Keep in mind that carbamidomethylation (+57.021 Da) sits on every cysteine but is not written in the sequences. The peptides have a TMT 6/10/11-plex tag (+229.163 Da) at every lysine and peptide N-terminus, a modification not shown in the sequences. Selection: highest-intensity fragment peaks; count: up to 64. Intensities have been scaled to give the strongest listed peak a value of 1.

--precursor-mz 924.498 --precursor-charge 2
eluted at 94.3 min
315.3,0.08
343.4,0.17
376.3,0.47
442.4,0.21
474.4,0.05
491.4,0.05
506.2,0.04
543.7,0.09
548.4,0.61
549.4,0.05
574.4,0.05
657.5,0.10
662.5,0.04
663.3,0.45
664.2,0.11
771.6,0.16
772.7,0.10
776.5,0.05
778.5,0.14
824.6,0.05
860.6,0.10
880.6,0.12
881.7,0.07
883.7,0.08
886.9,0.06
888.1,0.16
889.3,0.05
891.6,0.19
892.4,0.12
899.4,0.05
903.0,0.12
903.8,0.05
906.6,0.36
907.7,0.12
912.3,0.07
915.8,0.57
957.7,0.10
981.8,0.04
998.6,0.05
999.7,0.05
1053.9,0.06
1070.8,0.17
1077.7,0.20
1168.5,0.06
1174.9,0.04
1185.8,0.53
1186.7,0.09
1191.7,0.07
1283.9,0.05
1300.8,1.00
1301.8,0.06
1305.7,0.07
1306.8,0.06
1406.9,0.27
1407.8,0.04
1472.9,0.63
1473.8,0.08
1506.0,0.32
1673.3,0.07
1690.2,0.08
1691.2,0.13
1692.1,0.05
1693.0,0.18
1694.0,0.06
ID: IVTNNWLDDGDK (99%)
PTMs: only the fixed ones | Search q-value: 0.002 | Organism: Mus musculus | Neutral mass: 1846.981 Da | Order not fixed by the main ion series: none
Explained peaks:
376.3	y(1)
491.4	y(2)
548.4	y(3)
663.3	y(4)
778.5	y(5)
891.6	y(6)
1077.7	y(7)
1191.7	y(8)
1305.7	y(9)
1406.9	y(10)
1506.0	y(11)
343.4	b(1)
442.4	b(2)
543.7	b(3)
657.5	b(4)
771.6	b(5)
957.7	b(6)
1070.8	b(7)
1185.8	b(8)
1300.8	b(9)
1472.9	b(11)
474.4	y(2)-NH3
1053.9	b(7)-NH3
1283.9	b(9)-NH3
315.3	a(1)
915.8	precursor-H2O 2+
549.4	y(3) isotope
664.2	y(4) isotope
772.7	b(5) isotope
892.4	y(6) isotope
1186.7	b(8) isotope
1301.8	b(9) isotope
1306.8	y(9) isotope
1407.8	y(10) isotope
1473.8	b(11) isotope

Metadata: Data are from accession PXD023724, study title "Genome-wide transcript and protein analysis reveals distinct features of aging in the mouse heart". Sample from Mus musculus. Sample details: strain: Diversity Outbred; material: heart; mixed in run: 10 mice of ages 6, 12 and 18 months, both sexes. Enzyme used for proteolysis: trypsin. Recorded with CID fragmentation (instrument: Orbitrap Fusion). MS2 resolution: low (0.5 m/z tolerance).